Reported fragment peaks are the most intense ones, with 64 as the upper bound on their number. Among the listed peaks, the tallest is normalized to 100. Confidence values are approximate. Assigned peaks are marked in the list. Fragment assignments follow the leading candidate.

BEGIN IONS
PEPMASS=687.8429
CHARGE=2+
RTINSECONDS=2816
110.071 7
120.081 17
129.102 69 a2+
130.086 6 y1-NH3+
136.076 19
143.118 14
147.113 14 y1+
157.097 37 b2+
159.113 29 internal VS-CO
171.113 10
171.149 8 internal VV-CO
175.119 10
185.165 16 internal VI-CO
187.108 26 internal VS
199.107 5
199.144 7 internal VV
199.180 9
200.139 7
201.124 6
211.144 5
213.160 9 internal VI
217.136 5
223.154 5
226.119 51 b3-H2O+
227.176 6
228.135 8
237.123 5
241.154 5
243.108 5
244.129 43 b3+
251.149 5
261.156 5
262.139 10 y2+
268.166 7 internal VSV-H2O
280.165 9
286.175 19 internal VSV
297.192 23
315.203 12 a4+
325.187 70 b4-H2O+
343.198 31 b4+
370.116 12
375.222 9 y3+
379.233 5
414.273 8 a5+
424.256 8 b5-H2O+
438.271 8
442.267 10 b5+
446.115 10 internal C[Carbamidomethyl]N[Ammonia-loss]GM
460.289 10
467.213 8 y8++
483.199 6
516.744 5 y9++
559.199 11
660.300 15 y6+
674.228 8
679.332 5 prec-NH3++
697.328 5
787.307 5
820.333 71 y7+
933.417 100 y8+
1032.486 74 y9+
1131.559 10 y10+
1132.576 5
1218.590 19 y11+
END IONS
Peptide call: GVSVVIC[Carbamidomethyl]N[Ammonia-loss]GMLDK [70%]
Observed mass: 1373.671 Da

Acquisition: The sample originates from Psylliodes chrysocephalus. Experimental condition: material: whole body, adult females (pool of 4). The peptides result from digestion with trypsin. The instrument was Q Exactive, and the fragmentation method was HCD.